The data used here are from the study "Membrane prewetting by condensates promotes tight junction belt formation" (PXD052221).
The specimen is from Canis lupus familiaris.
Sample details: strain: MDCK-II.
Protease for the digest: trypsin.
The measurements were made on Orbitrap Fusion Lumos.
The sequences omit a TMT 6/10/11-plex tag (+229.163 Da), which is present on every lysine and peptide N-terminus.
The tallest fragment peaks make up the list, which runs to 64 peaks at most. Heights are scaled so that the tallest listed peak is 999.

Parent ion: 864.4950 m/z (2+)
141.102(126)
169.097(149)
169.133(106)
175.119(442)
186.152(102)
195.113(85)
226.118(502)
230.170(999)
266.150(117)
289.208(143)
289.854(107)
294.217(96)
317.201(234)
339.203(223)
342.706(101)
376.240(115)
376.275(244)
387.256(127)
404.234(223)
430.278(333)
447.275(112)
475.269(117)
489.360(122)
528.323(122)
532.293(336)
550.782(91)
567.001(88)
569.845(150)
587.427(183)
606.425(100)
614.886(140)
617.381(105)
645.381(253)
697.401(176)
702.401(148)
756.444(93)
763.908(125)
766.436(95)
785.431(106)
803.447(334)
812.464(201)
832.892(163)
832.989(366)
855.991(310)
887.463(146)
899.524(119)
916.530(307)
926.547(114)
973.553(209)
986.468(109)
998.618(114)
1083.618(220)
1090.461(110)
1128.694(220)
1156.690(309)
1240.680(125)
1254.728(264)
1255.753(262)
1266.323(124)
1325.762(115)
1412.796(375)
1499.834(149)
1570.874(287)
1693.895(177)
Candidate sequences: {"SSAGLGTIGPVEAAIR": "99%"}
Mods: only the fixed ones | Molecular formula: C72[13C]4H131N20[15N]O24 | Source protein: BolA-like protein 1 (BOLA1, A0A8C0QH85) | Order not fixed by the main ion series: P10-E12, A13-I15
Fragment matches: y1 (175.119); whole tag (230.170); a1 (289.208); b1 (317.201); a2 (376.240); b2 (404.234); y4 (430.278); a3 (447.275); b3 (475.269); b4 (532.293); a5 (617.381); b5 (645.381); y15-H2O^2 (697.401); b6 (702.401); b7-H2O (785.431); b7 (803.447); y8 (812.464); precursor-NH3^2 (855.991); b8 (916.530); b9 (973.553); y11 (1083.618)